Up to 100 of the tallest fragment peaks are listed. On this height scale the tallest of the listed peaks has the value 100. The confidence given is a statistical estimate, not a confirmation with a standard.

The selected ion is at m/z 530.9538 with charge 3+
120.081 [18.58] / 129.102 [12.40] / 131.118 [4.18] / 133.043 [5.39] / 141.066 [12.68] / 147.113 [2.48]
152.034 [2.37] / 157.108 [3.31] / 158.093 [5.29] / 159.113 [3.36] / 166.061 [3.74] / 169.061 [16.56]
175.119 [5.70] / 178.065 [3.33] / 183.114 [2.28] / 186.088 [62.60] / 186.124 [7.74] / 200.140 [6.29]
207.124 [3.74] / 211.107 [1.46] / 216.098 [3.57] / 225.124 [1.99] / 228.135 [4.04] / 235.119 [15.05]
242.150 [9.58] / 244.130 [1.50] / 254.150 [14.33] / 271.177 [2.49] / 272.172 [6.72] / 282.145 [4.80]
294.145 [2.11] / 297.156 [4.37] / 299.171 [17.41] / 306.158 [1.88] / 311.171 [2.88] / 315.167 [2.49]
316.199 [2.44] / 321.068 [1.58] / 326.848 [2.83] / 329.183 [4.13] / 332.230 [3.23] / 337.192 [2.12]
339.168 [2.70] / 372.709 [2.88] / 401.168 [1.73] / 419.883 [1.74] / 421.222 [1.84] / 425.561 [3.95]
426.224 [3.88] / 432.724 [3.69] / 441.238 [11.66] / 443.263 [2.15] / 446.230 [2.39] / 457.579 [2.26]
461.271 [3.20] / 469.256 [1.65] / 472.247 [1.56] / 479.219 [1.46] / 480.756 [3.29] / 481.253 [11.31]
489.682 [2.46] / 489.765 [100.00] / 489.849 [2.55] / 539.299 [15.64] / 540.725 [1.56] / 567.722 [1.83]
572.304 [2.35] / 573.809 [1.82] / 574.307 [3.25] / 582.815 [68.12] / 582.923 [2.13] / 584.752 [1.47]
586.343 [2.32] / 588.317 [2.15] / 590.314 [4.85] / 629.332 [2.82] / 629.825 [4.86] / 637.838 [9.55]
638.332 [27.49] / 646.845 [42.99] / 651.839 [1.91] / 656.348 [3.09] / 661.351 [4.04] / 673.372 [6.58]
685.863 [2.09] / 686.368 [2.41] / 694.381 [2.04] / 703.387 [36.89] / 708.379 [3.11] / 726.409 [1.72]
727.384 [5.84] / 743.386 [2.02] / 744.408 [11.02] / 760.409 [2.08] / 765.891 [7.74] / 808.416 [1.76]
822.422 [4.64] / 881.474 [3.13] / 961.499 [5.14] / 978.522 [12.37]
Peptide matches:
- ANLQSVPHASASRPR: secure
Modifications: none
Precursor mass error: +0.6 ppm
Protein: Apolipoprotein L1 (APOL1, O14791)
Order taken from the database: A11-R13
Fragment annotation:
175.119 y1
272.172 y2
586.343 y5
673.372 y6
337.192 y6++
744.408 y7
372.709 y7++
881.474 y8
441.238 y8++
978.522 y9
489.765 y9++
539.299 y10++
582.815 y11++
646.845 y12++
703.387 y13++
469.256 y13+++
760.409 y14++
186.088 b2
299.171 b3
157.108 y1-H2O
656.348 y6-NH3
727.384 y7-NH3
432.724 y8-NH3++
961.499 y9-NH3
480.756 y9-H2O++
481.253 y9-NH3++
573.809 y11-H2O++
574.307 y11-NH3++
637.838 y12-H2O++
638.332 y12-NH3++
694.381 y13-H2O++
169.061 b2-NH3
282.145 b3-NH3
158.093 a2
271.177 a3
200.140 internal NL-CO
207.124 internal PH-CO
216.098 internal QS
228.135 internal NL
235.119 internal PH
242.150 internal LQ
297.156 internal QSV-H2O
306.158 internal PHA
311.171 internal LQS-H2O
315.167 internal QSV
329.183 internal LQS
421.222 internal SVPH

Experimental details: The sample material stems from Homo sapiens. The sample: material: serum; clinical group: HLA-conferred type 1 diabetes risk; time: time of delivery. Protease used: trypsin. Acquisition: HCD on Q Exactive HF.